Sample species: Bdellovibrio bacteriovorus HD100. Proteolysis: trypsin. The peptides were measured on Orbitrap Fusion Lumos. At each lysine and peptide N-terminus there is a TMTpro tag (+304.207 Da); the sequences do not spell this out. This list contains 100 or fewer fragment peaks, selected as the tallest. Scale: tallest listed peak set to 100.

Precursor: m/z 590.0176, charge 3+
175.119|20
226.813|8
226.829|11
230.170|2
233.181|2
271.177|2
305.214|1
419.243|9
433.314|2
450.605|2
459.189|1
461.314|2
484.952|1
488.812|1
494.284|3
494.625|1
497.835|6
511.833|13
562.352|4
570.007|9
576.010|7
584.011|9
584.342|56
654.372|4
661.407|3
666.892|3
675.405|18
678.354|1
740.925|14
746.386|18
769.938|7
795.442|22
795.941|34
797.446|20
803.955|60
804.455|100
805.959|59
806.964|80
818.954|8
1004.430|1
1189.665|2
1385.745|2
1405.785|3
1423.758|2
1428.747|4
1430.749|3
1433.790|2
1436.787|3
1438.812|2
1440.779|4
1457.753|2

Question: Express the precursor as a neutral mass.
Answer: 1767.031 Da, i.e. (m/z − 1.00728) × 3.

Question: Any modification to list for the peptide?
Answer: None.

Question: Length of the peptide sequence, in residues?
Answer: A total of 9 residues.

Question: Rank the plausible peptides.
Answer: {"RKEPTEMIR": 0.98}

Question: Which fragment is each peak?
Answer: y(1) (175.119) | y(3) (419.243) | y(6) (746.386) | y(8)^2+ (654.372) | b(1) (461.314) | b(3)^2+ (511.833) | b(6)^2+ (675.405) | b(7)^2+ (740.925) | y(2)-NH3 (271.177) | b(6)-NH3^2+ (666.892) | precursor-H2O^3+ (584.011) | precursor-NH3^3+ (584.342) | internal-PTEM (459.189) | whole tag (305.214)